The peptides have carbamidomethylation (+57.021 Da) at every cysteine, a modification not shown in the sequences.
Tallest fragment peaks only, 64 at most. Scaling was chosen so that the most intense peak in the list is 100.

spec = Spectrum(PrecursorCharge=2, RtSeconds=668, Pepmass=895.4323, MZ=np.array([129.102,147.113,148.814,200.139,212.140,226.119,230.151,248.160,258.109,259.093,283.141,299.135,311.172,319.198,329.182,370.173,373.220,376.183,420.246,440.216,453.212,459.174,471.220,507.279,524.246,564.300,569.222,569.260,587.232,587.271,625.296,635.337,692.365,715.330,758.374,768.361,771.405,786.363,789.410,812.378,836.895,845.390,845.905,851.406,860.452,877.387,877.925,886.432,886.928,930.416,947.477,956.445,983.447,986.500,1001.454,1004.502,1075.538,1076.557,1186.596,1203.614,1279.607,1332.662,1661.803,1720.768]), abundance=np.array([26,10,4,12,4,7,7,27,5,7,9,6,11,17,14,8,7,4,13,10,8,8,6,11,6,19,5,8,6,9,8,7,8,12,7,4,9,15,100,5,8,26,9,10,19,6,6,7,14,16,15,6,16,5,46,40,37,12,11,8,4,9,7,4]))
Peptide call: KAEEEQAGSAPGAGSTATK
Match probability: 0.99
PTMs: none
Molecular formula: C72H120N22O31
Precursor mass error: +0.6 ppm
Matched intensity: 77%
Backbone bonds with an ion: 16 of 18
Source protein: Rho GTPase-activating protein 45 (ARHGAP45, Q92619)
Ions assigned:
- y9+, 789.41
- b10+, 1001.45
- y12+, 1004.50
- y13+, 1075.54
- y2+, 248.16
- y1-H2O+, 129.10
- y10+, 860.45
- y6+, 564.30
- y3+, 319.20
- b10-H2O+, 983.45
- b9+, 930.42
- b7+, 786.36
- y11+, 947.48
- precursor-NH3++, 886.93
- b3+, 329.18
- y4+, 420.25
- b6+, 715.33
- b2+, 200.14
- y5+, 507.28
- b3-H2O+, 311.17
- y1+, 147.11
- b4-H2O+, 440.22
- b5+, 587.27
- y9-H2O+, 771.41
- int. PGAG, 283.14
- int. PGAGS, 370.17
- b5-H2O+, 569.26
- y8+, 692.37
- int. AEEE, 459.17
- y2-H2O+, 230.15
- int. EE, 259.09
- y7+, 635.34
- a7+, 758.37
- precursor-H2O++, 886.43
- int. APG, 226.12
- int. PGAGST, 471.22
- int. EQ, 258.11
- y12-H2O+, 986.50
- b7-H2O+, 768.36

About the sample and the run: The sample was taken from Homo sapiens. The sample: clinical group: histologically normal; time: adult; material: monocytes; extract: basic reversed-phase peptide fractionation; method: basic reversed-phase fractionation, LTQ Orbitrap Elite; fraction: 02. Which fragmentation method? HCD.